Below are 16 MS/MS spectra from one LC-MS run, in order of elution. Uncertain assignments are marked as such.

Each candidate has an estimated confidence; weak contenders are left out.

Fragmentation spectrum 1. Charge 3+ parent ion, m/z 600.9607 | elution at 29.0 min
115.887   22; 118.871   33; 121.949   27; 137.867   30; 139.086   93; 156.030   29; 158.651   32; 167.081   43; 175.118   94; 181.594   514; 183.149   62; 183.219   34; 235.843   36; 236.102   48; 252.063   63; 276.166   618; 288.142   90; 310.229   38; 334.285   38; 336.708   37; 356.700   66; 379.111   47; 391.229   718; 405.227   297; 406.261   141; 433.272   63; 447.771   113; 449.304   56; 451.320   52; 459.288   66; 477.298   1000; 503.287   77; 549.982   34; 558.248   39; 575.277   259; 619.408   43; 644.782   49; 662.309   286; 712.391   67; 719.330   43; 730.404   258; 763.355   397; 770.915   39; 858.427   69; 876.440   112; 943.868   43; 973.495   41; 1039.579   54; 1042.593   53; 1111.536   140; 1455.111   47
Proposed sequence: (+304.21)-TAPSS(+79.97)PLTSPSDTR - 80% / (+304.21)-TAPS(+79.97)SPLTSPSDTR - 20%
Same sequence; the site is what is uncertain.
From protein: Testis-expressed protein 2 (Tex2, Q6ZPJ0); Taxon: Mus musculus
Fragment ions under the best match:
175.12 → y1
276.17 → y2
288.14 → y5++
406.26 → b1
449.30 → a2
459.29 → b2-H2O
477.30 → b2
558.25 → y5-NH3
575.28 → y5
662.31 → y6
730.40 → b5-H3PO4
763.36 → y7
858.43 → y8-H2O
876.44 → y8
973.50 → y9

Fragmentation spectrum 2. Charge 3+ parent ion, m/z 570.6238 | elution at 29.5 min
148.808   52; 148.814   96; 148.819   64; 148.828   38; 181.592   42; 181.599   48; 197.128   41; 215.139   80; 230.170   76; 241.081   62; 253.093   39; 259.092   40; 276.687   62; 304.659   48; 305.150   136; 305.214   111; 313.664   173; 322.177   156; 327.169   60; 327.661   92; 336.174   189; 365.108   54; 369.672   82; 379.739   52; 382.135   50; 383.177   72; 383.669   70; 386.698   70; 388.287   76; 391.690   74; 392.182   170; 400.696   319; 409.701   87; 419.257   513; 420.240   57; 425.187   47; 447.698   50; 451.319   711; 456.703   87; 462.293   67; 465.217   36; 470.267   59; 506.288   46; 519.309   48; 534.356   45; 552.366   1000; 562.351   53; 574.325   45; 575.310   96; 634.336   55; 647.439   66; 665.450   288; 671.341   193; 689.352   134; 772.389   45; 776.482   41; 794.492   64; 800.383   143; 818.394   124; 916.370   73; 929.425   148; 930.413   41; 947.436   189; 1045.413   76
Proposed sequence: (+304.21)-NSS(+79.97)NEELTK(+304.21) - 95%
PTMs: a TMTpro tag on the N-terminus, phosphorylation on S3 and a TMTpro tag on K9; Elemental formula: C56[13C]14H119N14[15N]4O28P; From protein: F-BAR domain only protein 2 (Fcho2, Q3UQN2); Taxon: Mus musculus
Fragment ions:
197.13 → LT-H2O internal
215.14 → LT internal
241.08 → EE-H2O internal
259.09 → EE internal
276.69 → y2++
305.21 → intact tag
419.26 → b1
451.32 → y1
506.29 → b2
534.36 → y2-H2O
552.37 → y2
575.31 → b3-H3PO4
647.44 → y3-H2O
665.45 → y3
689.35 → b4-H3PO4
776.48 → y4-H2O
794.49 → y4
818.39 → b5-H3PO4
916.37 → b5
947.44 → b6-H3PO4
1045.41 → b6

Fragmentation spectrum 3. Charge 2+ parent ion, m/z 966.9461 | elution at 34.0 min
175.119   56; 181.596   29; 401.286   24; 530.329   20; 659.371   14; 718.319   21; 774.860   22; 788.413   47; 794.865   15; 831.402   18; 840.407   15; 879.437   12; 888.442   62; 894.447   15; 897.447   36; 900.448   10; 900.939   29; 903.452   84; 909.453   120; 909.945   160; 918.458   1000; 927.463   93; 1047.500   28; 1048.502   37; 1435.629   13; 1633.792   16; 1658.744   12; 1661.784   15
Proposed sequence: (+304.21)-S(+79.97)SGREEDEEELLR - 55% / (+304.21)-SS(+79.97)GREEDEEELLR - 35%
Same sequence; the site is what is uncertain.
From protein: Actin-binding LIM protein 1 (Ablim1, Q8K4G5); Taxon: Mus musculus
Fragment ions under the best match:
175.12 → y1
401.29 → y3
530.33 → y4
659.37 → y5
788.41 → y6
1047.50 → b7-H3PO4
1048.50 → b7-H3PO4 M+1

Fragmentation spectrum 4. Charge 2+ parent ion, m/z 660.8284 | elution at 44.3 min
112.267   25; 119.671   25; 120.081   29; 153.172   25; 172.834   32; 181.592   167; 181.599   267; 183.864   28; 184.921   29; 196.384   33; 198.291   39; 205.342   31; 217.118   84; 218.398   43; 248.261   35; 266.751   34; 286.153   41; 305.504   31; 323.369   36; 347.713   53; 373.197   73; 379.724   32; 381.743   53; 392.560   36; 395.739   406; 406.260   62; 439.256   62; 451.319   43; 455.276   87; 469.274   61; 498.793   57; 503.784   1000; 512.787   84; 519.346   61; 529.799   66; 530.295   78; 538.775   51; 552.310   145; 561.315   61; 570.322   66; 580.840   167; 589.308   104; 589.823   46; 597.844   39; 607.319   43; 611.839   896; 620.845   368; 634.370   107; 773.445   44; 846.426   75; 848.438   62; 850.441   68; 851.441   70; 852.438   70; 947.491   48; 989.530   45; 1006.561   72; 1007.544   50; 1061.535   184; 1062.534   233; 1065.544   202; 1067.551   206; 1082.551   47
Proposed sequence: (+304.21)-TIDRFS(+79.97)PT - 98%
PTMs: a TMTpro tag on the N-terminus and phosphorylation on S6; Elemental formula: C49[13C]7H91N12[15N]2O20P
Fragment ions:
120.08 → Imm-F
217.12 → y2
395.74 → b4++
406.26 → b1
469.27 → b5++
503.78 → b6-H3PO4++
519.35 → b2
552.31 → b7-H3PO4++
589.31 → y5-H3PO4
611.84 → parent-H3PO4++
634.37 → b3
773.45 → b4-NH3
1006.56 → b6-H3PO4

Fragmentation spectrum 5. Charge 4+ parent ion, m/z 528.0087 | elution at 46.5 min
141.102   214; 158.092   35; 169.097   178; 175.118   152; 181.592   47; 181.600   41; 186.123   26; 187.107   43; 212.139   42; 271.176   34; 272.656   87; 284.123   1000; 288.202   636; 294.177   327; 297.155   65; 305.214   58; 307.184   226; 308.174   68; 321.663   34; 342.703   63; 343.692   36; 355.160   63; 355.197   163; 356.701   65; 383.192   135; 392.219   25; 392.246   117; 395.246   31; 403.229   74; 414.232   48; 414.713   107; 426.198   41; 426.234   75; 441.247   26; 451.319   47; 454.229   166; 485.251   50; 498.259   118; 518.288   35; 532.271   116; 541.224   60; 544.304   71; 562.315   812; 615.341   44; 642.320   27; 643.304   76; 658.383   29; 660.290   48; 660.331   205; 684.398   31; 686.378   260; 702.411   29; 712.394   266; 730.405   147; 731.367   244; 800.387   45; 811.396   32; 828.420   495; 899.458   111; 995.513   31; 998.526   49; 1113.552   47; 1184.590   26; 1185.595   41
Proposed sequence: (+304.21)-STS(+79.97)PAPADVAPAQEDLR - 70% / (+304.21)-ST(+79.97)SPAPADVAPAQEDLR - 25%
Same sequence; the site is what is uncertain.
From protein: Ras GTPase-activating protein-binding protein 1 (G3bp1, P97855); Taxon: Mus musculus
Fragment ions under the best match:
141.10 → PA-CO internal
158.09 → y1-NH3
169.10 → PA internal
175.12 → y1
271.18 → y2-NH3
284.12 → PAD internal
288.20 → y2
297.16 → PAQ internal
305.21 → intact tag
321.66 → y5-H2O++
355.16 → APAD internal
383.19 → PADV internal
392.25 → b1
403.23 → y3
414.71 → y7++
426.20 → PAQE internal
454.23 → PADVA internal
532.27 → y4
541.22 → PAQED internal
562.32 → b3-H3PO4
642.32 → y5-H2O
643.30 → y5-NH3
660.29 → b3
660.33 → y5
730.41 → b5-H3PO4
731.37 → y6
811.40 → y7-NH3
828.42 → y7
899.46 → y8
998.53 → y9
1113.55 → y10
1184.59 → y11

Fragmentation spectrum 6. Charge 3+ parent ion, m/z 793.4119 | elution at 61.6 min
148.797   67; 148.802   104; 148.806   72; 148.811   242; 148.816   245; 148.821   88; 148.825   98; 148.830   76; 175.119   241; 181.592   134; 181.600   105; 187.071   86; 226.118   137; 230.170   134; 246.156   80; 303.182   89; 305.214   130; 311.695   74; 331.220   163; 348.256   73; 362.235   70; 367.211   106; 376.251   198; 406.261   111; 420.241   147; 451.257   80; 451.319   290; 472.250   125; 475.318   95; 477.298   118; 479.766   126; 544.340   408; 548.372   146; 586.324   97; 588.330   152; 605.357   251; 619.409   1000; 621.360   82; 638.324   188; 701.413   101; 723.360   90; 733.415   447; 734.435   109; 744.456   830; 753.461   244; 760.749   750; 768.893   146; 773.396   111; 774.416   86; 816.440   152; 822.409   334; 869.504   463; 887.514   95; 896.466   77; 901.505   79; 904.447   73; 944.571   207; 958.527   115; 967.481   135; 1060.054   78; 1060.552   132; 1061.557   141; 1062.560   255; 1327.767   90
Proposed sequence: (+304.21)-TAQQPAGLALENVAS(+79.97)PDRR - 99%
PTMs: a TMTpro tag on the N-terminus and phosphorylation on S15; Elemental formula: C91[13C]7H166N29[15N]2O35P; From protein: Junctional cadherin 5-associated protein (Jcad, Q5DTX6); Taxon: Mus musculus
Fragment ions:
175.12 → y1
226.12 → PAG internal
305.21 → intact tag
331.22 → y2
406.26 → b1
477.30 → b2
588.33 → b3-NH3
605.36 → b3
733.42 → b4
760.75 → parent-H3PO4+++
774.42 → y15-H3PO4++
896.47 → y8-H3PO4
901.51 → b6
958.53 → b7

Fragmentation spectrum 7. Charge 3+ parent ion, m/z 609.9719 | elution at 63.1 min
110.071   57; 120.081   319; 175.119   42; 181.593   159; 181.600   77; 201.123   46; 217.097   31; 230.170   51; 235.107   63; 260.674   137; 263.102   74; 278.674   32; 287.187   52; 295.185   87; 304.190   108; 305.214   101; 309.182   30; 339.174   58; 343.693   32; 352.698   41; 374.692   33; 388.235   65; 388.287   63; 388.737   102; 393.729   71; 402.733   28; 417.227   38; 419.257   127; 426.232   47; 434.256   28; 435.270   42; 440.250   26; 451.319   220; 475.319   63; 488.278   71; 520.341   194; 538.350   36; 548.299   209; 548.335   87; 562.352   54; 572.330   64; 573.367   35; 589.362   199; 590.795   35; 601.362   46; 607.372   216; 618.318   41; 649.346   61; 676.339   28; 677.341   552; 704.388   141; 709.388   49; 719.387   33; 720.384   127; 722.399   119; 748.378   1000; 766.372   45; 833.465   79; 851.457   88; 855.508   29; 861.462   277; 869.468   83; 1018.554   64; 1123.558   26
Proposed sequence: (+304.21)-NEEAIFDSS(+79.97)K(+304.21) - 95%
PTMs: a TMTpro tag on the N-terminus, phosphorylation on S9 and a TMTpro tag on K10; Elemental formula: C64[13C]14H125N14[15N]4O29P; From protein: Titin (Ttn, A2ASS6); Taxon: Mus musculus
Fragment ions:
120.08 → Imm-F
235.11 → FD-CO internal
260.67 → y2-H3PO4++
263.10 → FD internal
304.19 → y3-H3PO4++
305.21 → intact tag
419.26 → b1
451.32 → y1
520.34 → y2-H3PO4
548.30 → b2
607.37 → y3-H3PO4
618.32 → y2
649.35 → a3
677.34 → b3
720.38 → a4
722.40 → y4-H3PO4
748.38 → b4
833.47 → a5
861.46 → b5
869.47 → y5-H3PO4
1123.56 → b7

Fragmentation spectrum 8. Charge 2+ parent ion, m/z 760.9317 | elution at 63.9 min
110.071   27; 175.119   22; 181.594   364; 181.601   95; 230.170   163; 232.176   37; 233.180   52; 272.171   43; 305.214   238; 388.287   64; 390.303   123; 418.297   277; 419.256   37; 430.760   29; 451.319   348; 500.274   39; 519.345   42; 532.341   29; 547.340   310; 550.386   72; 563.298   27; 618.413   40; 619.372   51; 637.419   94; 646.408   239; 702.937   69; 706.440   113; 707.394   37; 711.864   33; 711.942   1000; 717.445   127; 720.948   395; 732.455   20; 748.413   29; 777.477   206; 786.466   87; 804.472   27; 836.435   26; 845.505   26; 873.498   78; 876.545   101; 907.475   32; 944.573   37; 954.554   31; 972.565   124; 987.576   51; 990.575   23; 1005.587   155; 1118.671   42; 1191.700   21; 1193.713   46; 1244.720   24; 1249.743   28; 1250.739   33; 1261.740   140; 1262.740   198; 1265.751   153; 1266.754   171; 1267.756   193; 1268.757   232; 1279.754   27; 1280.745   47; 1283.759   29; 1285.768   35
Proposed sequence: (+304.21)-IEVAS(+79.97)SVK(+304.21) - 85% / (+304.21)-IEVASS(+79.97)VK(+304.21) - 15%
Same sequence; the site is what is uncertain.
PTMs: a TMTpro tag on the N-terminus, phosphorylation on S5 and a TMTpro tag on K8; Elemental formula: C52[13C]14H116N11[15N]4O22P; From protein: Sarcoplasmic/endoplasmic reticulum calcium ATPase 2 (Atp2a2, O55143); Taxon: Mus musculus
Fragment ions under the best match:
305.21 → intact tag
390.30 → a1
418.30 → b1
451.32 → y1
519.35 → a2
547.34 → b2
550.39 → y2
618.41 → a3
637.42 → y3
646.41 → b3
706.44 → y4-H3PO4
711.94 → parent-H3PO4++
717.45 → b4
777.48 → y5-H3PO4
786.47 → b5-H3PO4
873.50 → b6-H3PO4
876.55 → y6-H3PO4
972.57 → b7-H3PO4
1005.59 → y7-H3PO4

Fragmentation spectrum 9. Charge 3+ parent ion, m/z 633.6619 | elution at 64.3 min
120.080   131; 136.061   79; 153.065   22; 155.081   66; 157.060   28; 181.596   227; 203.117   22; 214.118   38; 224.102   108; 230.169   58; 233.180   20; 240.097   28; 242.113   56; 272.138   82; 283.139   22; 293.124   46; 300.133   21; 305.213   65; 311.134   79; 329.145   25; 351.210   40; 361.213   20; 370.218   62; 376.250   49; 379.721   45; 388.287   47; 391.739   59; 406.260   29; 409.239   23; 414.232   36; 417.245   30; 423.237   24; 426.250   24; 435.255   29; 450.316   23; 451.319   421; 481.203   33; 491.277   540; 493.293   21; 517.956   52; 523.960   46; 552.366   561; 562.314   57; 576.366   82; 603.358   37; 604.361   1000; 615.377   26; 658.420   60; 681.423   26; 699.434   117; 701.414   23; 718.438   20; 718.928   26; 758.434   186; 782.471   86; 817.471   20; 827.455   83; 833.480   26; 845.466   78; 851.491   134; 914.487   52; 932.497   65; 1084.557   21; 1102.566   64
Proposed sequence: (+304.21)-ADLPGSSST(+79.97)FTK(+304.21) - 90% / (+304.21)-ADLPGSSS(+79.97)TFTK(+304.21) - 10%
Same sequence; the site is what is uncertain.
PTMs: a TMTpro tag on the N-terminus, phosphorylation on T9 and a TMTpro tag on K12; Elemental formula: C68[13C]14H134N15[15N]4O29P; From protein: Sorbin and SH3 domain-containing protein 2 (Sorbs2, Q3UTJ2); Taxon: Mus musculus
Fragment ions under the best match:
120.08 → Imm-F
155.08 → PG internal
224.10 → PGS-H2O internal
242.11 → PGS internal
305.21 → intact tag
329.15 → PGSS internal
376.25 → b1
391.74 → y4-H3PO4++
435.26 → y5-H3PO4++
451.32 → y1
491.28 → b2
552.37 → y2
576.37 → a3
604.36 → b3
681.42 → y3-H2O
699.43 → y3
701.41 → b4
758.43 → b5
782.47 → y4-H3PO4
817.47 → a6
827.46 → b6-H2O
845.47 → b6
914.49 → b7-H2O
932.50 → b7
1102.57 → b9-H3PO4

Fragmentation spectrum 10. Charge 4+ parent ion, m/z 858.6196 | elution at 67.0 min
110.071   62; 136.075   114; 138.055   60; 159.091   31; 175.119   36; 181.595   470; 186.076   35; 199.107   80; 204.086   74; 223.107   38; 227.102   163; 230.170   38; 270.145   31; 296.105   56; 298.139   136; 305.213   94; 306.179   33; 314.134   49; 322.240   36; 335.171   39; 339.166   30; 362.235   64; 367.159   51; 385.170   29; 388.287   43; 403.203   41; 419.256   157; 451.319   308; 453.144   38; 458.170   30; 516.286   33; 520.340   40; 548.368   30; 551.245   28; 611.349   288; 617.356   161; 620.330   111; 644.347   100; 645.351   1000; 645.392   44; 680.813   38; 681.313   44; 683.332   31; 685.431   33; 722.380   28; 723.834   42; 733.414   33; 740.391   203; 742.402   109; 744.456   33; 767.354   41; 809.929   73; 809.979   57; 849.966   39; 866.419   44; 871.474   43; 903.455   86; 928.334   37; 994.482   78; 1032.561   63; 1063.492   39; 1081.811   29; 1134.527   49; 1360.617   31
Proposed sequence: (+304.21)-GGPEPPASSEM(+15.99)DDNSLS(+79.97)PEAC(+57.02)YEC(+57.02)K(+304.21) - 55% / (+304.21)-GGPEPPAS(+79.97)SEM(+15.99)DDNSLSPEAC(+57.02)YEC(+57.02)K(+304.21) - 15% / (+304.21)-GGPEPPASSEM(+15.99)DDNS(+79.97)LSPEAC(+57.02)YEC(+57.02)K(+304.21) - 15% / (+304.21)-GGPEPPASS(+79.97)EM(+15.99)DDNSLSPEAC(+57.02)YEC(+57.02)K(+304.21) - 10%
Same sequence; the site is what is uncertain.
From protein: Fibrillin-1 (Fbn1, Q61554); Taxon: Mus musculus
Fragment ions under the best match:
136.08 → Imm-Y
199.11 → PE-CO internal
227.10 → PE internal
298.14 → PEA internal
305.21 → intact tag
306.18 → y2++
362.24 → b1
419.26 → b2
451.32 → y1
453.14 → C(+57.02)YE internal
458.17 → PEAC(+57.02) internal
611.35 → y2
617.36 → a4
645.35 → b4
680.81 → y8++
681.31 → y8++ M+1
722.38 → y3-H2O
740.39 → y3
742.40 → b5
903.46 → y4
1063.49 → y5
1134.53 → y6

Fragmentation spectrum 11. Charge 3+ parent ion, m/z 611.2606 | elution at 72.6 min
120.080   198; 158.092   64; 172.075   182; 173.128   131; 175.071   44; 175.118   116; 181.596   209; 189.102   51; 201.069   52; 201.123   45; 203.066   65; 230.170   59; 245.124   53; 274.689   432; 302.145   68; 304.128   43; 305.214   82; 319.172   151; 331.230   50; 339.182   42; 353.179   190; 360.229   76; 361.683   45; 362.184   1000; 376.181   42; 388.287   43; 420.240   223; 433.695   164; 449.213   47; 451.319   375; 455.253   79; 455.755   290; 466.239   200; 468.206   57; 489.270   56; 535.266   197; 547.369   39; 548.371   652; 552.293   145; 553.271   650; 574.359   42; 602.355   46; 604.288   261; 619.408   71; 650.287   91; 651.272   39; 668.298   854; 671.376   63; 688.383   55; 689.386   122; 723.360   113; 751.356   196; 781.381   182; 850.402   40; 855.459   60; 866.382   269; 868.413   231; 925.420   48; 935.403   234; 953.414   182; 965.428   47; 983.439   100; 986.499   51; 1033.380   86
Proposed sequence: (+304.21)-DDS(+79.97)FDSLDSFGSR - 99%
PTMs: a TMTpro tag on the N-terminus and phosphorylation on S3; Elemental formula: C68[13C]7H112N17[15N]2O32P; From protein: LIM and calponin homology domains-containing protein 1 (Limch1, Q3UH68); Taxon: Mus musculus
Fragment ions:
120.08 → Imm-F
158.09 → y1-NH3
173.13 → SL-CO internal
175.07 → DS-CO internal
175.12 → y1
201.12 → SL internal
203.07 → DS internal
245.12 → y2-NH3
302.15 → y3-NH3
305.21 → intact tag
319.17 → y3
420.24 → b1
449.21 → y4-NH3
466.24 → y4
535.27 → b2
553.27 → y5
604.29 → b3-H3PO4
650.29 → y6-H2O
651.27 → y6-NH3
668.30 → y6
751.36 → b4-H3PO4
781.38 → y7
850.40 → y8-H2O
866.38 → b5-H3PO4
868.41 → y8
953.41 → b6-H3PO4
965.43 → y9-H2O
983.44 → y9
1033.38 → b6-H2O

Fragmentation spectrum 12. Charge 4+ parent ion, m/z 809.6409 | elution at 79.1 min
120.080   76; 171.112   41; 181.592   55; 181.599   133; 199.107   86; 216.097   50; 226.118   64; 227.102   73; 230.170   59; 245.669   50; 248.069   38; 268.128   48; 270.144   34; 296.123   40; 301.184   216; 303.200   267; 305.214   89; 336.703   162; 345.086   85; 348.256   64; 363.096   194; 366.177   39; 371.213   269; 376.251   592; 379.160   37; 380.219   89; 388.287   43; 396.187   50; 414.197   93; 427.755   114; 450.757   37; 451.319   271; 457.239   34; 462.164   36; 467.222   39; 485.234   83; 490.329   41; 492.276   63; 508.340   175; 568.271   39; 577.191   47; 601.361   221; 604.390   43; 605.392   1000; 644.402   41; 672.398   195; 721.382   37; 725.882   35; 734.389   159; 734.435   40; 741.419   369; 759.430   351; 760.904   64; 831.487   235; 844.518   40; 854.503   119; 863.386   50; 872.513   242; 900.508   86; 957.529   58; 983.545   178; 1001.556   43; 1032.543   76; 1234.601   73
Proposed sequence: (+304.21)-APQASIC(+57.02)SDVDGFPTSQATS(+79.97)PEPGK(+304.21) - 99%
PTMs: a TMTpro tag on the N-terminus, carbamidomethylation on C7, phosphorylation on S20 and a TMTpro tag on K25; Elemental formula: C123[13C]14H218N31[15N]4O50PS; From protein: Junctional cadherin 5-associated protein (Jcad, Q5DTX6); Taxon: Mus musculus
Fragment ions:
120.08 → Imm-F
171.11 → PT-CO internal
199.11 → PT internal
216.10 → SQ internal
226.12 → PQ internal
227.10 → PE internal
248.07 → C(+57.02)S internal
303.20 → y3++
305.21 → intact tag
345.09 → C(+57.02)SD-H2O internal
348.26 → a1
363.10 → C(+57.02)SD internal
376.25 → b1
414.20 → PTSQ internal
450.76 → y6-H3PO4++
451.32 → y1
462.16 → C(+57.02)SDV internal
485.23 → PTSQA internal
490.33 → y2-H2O
508.34 → y2
601.36 → b3
605.39 → y3
644.40 → a4
672.40 → b4
734.44 → y4
741.42 → b5-H2O
759.43 → b5
831.49 → y5
844.52 → a6
854.50 → b6-H2O
872.51 → b6
900.51 → y6-H3PO4
1001.56 → y7-H3PO4
1032.54 → b7
1234.60 → b9

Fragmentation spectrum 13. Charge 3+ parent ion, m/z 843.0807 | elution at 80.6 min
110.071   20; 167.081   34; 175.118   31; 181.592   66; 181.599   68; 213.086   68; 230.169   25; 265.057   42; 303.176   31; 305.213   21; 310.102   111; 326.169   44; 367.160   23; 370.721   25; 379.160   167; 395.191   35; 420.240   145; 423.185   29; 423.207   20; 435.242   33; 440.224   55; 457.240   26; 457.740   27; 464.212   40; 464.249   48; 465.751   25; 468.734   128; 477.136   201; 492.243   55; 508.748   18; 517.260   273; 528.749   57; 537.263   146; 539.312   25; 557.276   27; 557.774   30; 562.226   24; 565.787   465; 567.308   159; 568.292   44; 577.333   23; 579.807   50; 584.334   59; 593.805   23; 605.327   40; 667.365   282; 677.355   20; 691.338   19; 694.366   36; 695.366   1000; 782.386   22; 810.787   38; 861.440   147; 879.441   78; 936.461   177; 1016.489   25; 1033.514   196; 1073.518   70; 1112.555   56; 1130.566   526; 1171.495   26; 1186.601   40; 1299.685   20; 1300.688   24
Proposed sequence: (+304.21)-DFQPS(+79.97)PDLIPPGPDVQHQR - 99%
PTMs: a TMTpro tag on the N-terminus and phosphorylation on S5; Elemental formula: C103[13C]7H169N28[15N]2O36P; From protein: Xin actin-binding repeat-containing protein 1 (Xirp1, O70373); Taxon: Mus musculus
Fragment ions:
110.07 → Imm-H
175.12 → y1
213.09 → PD internal
265.06 → PS(+79.97) internal
303.18 → y2
305.21 → intact tag
326.17 → PDL internal
367.16 → PGPD internal
420.24 → b1
423.21 → y3-NH3
440.22 → y7++
464.21 → PPGPD internal
468.73 → y8++
477.14 → PS(+79.97)PD internal
508.75 → y9-NH3++
517.26 → y9++
539.31 → a2
557.28 → y10-NH3++
557.77 → y10-NH3++ M+1
565.79 → y10++
567.31 → b2
568.29 → y4
667.37 → y5
677.36 → b3-H2O
695.37 → b3
782.39 → y6
861.44 → b5-H3PO4
879.44 → y7
936.46 → y8
1016.49 → y9-NH3
1033.51 → y9
1073.52 → b7-H3PO4
1112.56 → y10-H2O
1130.57 → y10
1171.50 → b7
1186.60 → b8-H3PO4
1299.69 → b9-H3PO4
1300.69 → b9-H3PO4 M+1

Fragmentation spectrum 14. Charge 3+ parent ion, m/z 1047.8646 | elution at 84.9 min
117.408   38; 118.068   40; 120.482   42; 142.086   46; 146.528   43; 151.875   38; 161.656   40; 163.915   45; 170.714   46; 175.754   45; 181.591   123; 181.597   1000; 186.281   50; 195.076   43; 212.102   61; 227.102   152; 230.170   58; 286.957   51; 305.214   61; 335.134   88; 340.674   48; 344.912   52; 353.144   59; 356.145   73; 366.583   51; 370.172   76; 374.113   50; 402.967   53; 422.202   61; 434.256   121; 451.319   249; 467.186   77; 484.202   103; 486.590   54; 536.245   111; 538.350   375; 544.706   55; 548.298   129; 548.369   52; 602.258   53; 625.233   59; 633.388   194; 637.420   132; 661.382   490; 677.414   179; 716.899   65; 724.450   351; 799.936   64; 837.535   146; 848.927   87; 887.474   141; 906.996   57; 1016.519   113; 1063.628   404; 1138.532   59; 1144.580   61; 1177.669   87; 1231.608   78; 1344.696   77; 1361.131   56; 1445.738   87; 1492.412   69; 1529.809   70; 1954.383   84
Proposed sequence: (+304.21)-EGGLPEEQSLTPS(+79.97)PSANPEISVSK(+304.21) - 95%
PTMs: a TMTpro tag on the N-terminus, phosphorylation on S13 and a TMTpro tag on K24; Elemental formula: C120[13C]14H220N29[15N]4O50P; From protein: LIM and calponin homology domains-containing protein 1 (Limch1, Q3UH68); Taxon: Mus musculus
Fragment ions:
212.10 → NP internal
227.10 → PE internal
305.21 → intact tag
356.15 → PEE internal
370.17 → PSAN internal
434.26 → b1
451.32 → y1
484.20 → PEEQ internal
538.35 → y2
548.30 → b3
633.39 → a4
637.42 → y3
661.38 → b4
716.90 → y11++
724.45 → y4
799.94 → y13-H3PO4++
837.54 → y5
848.93 → y13++
887.47 → b6
907.00 → y15-H3PO4++
1016.52 → b7
1063.63 → y7
1144.58 → b8
1177.67 → y8
1231.61 → b9
1344.70 → b10
1445.74 → b11

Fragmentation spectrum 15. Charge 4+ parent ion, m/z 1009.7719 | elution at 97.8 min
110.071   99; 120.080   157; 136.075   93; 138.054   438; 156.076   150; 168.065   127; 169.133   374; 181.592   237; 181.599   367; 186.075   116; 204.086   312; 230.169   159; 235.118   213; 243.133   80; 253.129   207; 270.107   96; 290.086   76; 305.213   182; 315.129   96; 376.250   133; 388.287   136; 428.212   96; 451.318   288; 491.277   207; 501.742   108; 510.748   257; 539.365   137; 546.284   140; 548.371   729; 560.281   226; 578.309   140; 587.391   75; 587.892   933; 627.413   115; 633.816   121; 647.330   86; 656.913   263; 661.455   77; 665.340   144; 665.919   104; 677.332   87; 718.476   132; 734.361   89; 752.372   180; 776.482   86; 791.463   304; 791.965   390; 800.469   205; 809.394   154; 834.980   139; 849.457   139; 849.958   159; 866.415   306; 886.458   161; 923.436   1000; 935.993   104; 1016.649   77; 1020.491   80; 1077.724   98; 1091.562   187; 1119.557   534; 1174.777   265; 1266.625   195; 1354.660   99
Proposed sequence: (+304.21)-ADSSSGGGPVFSSTGILEQGLSPGDSS(+79.97)PPK(+304.21)PK(+304.21) - 75% / (+304.21)-ADSSSGGGPVFSSTGILEQGLSPGDS(+79.97)SPPK(+304.21)PK(+304.21) - 20%
Same sequence; the site is what is uncertain.
From protein: Rho GTPase-activating protein 17 (Arhgap17, Q3UIA2); Taxon: Mus musculus
Fragment ions under the best match:
120.08 → Imm-F
243.13 → LE internal
270.11 → PGD internal
305.21 → intact tag
315.13 → EQG internal
376.25 → b1
428.21 → LEQG internal
451.32 → y1
491.28 → b2
539.37 → y4++
548.37 → y2
578.31 → b3
587.89 → y5++
627.41 → PPK(+304.21) internal
647.33 → b4-H2O
665.34 → b4
665.92 → y7-H3PO4++
734.36 → b5-H2O
752.37 → b5
800.47 → y10-H3PO4++
809.39 → b6
849.46 → y10++
849.96 → y10++ M+1
866.42 → b7
923.44 → b8
1020.49 → b9
1077.72 → y4
1091.56 → a10
1119.56 → b10
1174.78 → y5
1266.63 → b11

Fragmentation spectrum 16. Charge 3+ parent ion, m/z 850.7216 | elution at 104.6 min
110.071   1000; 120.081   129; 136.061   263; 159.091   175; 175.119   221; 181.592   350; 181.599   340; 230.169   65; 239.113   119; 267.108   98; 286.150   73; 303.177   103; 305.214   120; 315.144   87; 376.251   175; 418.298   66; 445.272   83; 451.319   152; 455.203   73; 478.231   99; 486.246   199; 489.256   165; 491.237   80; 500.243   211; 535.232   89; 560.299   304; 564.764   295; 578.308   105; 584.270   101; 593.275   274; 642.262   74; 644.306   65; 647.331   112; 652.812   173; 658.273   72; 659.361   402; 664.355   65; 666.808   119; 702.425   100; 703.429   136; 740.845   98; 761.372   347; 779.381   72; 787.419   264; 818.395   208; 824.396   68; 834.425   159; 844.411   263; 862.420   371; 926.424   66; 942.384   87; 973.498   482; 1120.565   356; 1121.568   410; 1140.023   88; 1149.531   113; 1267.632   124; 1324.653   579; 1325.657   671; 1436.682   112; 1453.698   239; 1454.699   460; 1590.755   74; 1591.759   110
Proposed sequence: (+304.21)-AS(+79.97)DSNTHEGFFWQGLWQR - 45% / (+304.21)-ASDS(+79.97)NTHEGFFWQGLWQR - 45% / (+304.21)-ASDSNT(+79.97)HEGFFWQGLWQR - 10%
Same sequence; the site is what is uncertain.
From protein: F-box only protein 6 (Fbxo6, Q9QZN4); Taxon: Mus musculus
Fragment ions under the best match:
110.07 → Imm-H
120.08 → Imm-F
159.09 → Imm-W
175.12 → y1
239.11 → TH internal
267.11 → HE internal
286.15 → y2-NH3
303.18 → y2
305.21 → intact tag
315.14 → WQ internal
376.25 → b1
445.27 → b2-H3PO4
489.26 → y3
500.24 → b7-H3PO4++
560.30 → b3-H3PO4
564.76 → b8-H3PO4++
593.28 → b9-H3PO4++
642.26 → b9++
647.33 → b4-H3PO4
658.27 → b3
659.36 → y5
666.81 → b10-H3PO4++
761.37 → b5-H3PO4
787.42 → y6
862.42 → b6-H3PO4
942.38 → b6-H2O
973.50 → y7
1120.57 → y8
1121.57 → y8 M+1
1267.63 → y9
1324.65 → y10
1325.66 → y10 M+1
1436.68 → y11-NH3
1453.70 → y11
1590.76 → y12
1591.76 → y12 M+1

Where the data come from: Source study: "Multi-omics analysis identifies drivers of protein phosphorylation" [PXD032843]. Organism(s): Mus musculus. Sample conditions: strain: Collaborative Cross strains (mixed in multiplex); material: heart; treatment: fasted 6 hours; extract: Fe-NTA phosphopeptide enrichment; multiplexed samples: male and female mice of 58 Collaborative Cross strains plus pooled reference. Enzyme used for proteolysis: trypsin. How were the ions fragmented? By HCD.